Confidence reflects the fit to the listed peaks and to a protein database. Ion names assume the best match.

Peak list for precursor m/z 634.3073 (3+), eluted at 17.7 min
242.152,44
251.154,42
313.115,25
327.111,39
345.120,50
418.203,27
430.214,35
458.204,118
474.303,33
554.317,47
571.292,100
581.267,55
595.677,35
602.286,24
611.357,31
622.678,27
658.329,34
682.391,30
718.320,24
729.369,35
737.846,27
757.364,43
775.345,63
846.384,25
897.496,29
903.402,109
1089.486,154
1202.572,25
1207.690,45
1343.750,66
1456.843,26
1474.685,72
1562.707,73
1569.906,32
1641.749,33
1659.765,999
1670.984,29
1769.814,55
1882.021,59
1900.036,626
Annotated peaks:
1659.765 y15+
1089.486 y10+
458.204 int. PSC[Carbamidomethyl]I
903.402 y9+
571.292 int. PSC[Carbamidomethyl]II
1562.707 y14+
775.345 y7+
581.267 y5+
1769.814 y16-H2O+
345.120 int. PSC[Carbamidomethyl]
242.152 b2+
757.364 int. PSC[Carbamidomethyl]IIW
327.111 int. PSC[Carbamidomethyl]-H2O
658.329 y12++
1641.749 y15-H2O+
418.203 y4+
1202.572 y11+
846.384 y8+
718.320 y6+
Peptide matches:
1. IQPSC[Carbamidomethyl]IIWGAGHYGDAR, high, 99%
Modified residues: carbamidomethylation on C5; Error: -2.6 ppm; Share of listed intensity explained: 60%; Backbone bonds with an ion: 11 of 16; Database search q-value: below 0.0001; From protein: alpha-L-fucosidase (Amuc_0392, B2UNB9); Residues: 239-255; Measured neutral mass: 1899.900 Da; Order taken from the database: I1-Q2, S4-C5, G14-R17

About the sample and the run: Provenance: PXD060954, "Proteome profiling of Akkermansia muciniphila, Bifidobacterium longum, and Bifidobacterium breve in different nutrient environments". Source organism: Akkermansia muciniphila ATCC BAA-835. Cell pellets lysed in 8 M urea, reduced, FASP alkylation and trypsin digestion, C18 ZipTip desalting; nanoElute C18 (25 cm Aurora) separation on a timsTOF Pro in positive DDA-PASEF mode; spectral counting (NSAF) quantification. Conditions of this sample: strain: ATCC BAA-835; treatment: monoculture; medium: BHI base medium; material: cell pellet; time: 24 h. The protease here was trypsin. Which instrument? timsTOF Pro.